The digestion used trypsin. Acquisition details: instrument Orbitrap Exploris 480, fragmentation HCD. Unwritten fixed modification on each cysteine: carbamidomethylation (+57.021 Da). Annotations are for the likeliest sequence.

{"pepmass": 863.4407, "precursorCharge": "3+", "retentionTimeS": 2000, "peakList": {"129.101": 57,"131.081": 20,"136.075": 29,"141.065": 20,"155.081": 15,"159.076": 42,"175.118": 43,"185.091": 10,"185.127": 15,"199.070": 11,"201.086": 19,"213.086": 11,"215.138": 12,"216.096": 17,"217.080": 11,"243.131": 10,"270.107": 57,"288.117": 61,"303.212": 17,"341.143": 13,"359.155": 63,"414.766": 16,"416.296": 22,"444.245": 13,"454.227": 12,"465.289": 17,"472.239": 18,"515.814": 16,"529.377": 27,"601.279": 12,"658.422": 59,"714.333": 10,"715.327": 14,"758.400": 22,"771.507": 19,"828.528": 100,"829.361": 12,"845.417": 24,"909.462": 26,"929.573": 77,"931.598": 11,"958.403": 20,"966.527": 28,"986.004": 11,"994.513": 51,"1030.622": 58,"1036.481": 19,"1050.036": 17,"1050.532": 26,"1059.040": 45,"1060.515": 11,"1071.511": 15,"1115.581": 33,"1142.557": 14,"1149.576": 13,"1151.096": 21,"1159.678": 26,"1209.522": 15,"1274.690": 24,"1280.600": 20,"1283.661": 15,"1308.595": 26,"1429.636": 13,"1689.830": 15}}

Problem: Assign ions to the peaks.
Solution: y1+ +R 175.118, y2+ +K 303.212, y3+ +I 416.296, y4+ +I 529.377, y5+ +E 658.422, y6+ +I 771.507, y7+ +G 828.528, y7++ 414.766, y8+ +T 929.573, y8++ 465.289, y9+ +T 1030.622, y9++ 515.814, y11+ +DE 1274.690, y15+ 1689.830, y15++ 845.417, y16++ +K 909.462, y18++ +GL 994.513, y19++ +E 1059.040, y20++ +L 1115.581, y21++ +A 1151.096, b2+ +AS 159.076, b3+ +E 288.117, b4+ +A 359.155, b5+ +L 472.239, b6+ +E 601.279, b14+ 1429.636, b14++ 715.327, y18-NH3++ 986.004, y19-H2O++ 1050.036, y19-NH3++ 1050.532, b2-H2O+ 141.065, b3-H2O+ 270.107, b4-H2O+ 341.143, b5-H2O+ 454.227, a2+ 131.081, a5+ 444.245, int(AL) 185.127, int(SE-H2O) 199.070, int(EA) 201.086, int(LE-CO) 215.138, int(SE) 217.080, int(LE) 243.131

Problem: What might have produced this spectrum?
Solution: ASEALEGLKGDNEDETTGIEIIKR (confidence 0.99)

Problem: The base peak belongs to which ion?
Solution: The signal at m/z 828.528 is annotated y7+: the last 7 residues (GIEIIKR), charge 1+.